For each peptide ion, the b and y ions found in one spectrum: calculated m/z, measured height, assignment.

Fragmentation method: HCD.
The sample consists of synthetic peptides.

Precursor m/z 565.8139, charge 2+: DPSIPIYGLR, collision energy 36
#1 175.1190,60 <y1>
#2 213.0870,100 <b2>
#3 300.1190,390 <b3>
#4 345.2245,10 <y3>
#5 359.7159,30 <y6^2>
#6 413.2031,20 <b4>
#7 508.2878,60 <y4>
#8 621.3719,30 <y5>
#9 718.4246,999 <y6>
#10 831.5087,30 <y7>
#11 918.5407,40 <y8>

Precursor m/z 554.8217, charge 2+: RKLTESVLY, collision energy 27
#1 182.0812,480 <y1>
#2 285.2033,20 <b2>
#3 295.1652,879 <y2>
#4 314.6925,30 <b5^2>
#5 358.2085,70 <b6^2>
#6 398.2874,60 <b3>
#7 407.7427,879 <b7^2>
#8 464.2847,749 <b8^2>
#9 499.3351,50 <b4>
#10 628.3777,130 <b5>
#11 715.4097,120 <b6>
#12 814.4781,999 <b7>
#13 927.5622,330 <b8>

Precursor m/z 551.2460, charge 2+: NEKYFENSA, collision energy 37
#1 177.0870,999 <y2>
#2 244.0928,480 <b2>
#3 268.1292,180 <b4^2>
#4 291.1299,90 <y3>
#5 372.1878,200 <b3>
#6 406.1847,30 <b6^2>
#7 420.1725,20 <y4>
#8 506.7222,10 <b8^2>
#9 535.2511,470 <b4>
#10 567.2409,20 <y5>
#11 682.3195,320 <b5>
#12 811.3621,250 <b6>
#13 858.3992,70 <y7>
#14 925.4050,60 <b7>